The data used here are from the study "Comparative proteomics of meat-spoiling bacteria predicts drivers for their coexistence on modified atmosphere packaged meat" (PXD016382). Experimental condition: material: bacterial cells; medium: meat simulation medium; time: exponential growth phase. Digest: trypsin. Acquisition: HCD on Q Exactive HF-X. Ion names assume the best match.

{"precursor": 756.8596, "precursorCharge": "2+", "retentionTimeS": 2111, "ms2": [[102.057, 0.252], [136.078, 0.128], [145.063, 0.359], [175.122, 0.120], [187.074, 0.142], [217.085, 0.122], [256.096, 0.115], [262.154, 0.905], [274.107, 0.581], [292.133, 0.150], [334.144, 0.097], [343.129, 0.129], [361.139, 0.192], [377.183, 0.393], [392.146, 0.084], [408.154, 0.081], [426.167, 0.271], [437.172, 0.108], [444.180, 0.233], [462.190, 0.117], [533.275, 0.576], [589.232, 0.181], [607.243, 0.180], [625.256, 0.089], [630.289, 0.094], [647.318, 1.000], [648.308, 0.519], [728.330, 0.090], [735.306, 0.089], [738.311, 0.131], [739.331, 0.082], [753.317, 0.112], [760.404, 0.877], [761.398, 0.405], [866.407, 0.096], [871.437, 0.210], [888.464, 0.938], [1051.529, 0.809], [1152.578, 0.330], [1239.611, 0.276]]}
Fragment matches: {"y6": 647.318, "y8": 888.464, "y2": 262.154, "y7": 760.404, "y9": 1051.529, "b3": 274.107, "y5": 533.275, "y3": 377.183, "b2": 145.063, "y10": 1152.578, "y11": 1239.611, "E immonium": 102.057, "b5-H2O": 444.180, "y8-NH3": 871.437, "b4": 361.139, "b6-H2O": 607.243, "int YQ": 292.133, "int GE": 187.074, "b4-H2O": 343.129, "Y immonium": 136.078, "int ES": 217.085, "y1": 175.122, "b5": 462.190, "b3-H2O": 256.096, "b7": 753.317, "b8": 866.407, "y6-NH3": 630.289, "b6": 625.256, "b7-H2O": 735.306}
Possible identities:
1. SGESTYQINGVDSR - high
Modified residues: none; Monoisotopic mass: 1511.6852 Da; Mass error: +12.8 ppm; Intensity explained: 82%; Bond coverage: 11 of 13; Neutral mass: 1511.705 Da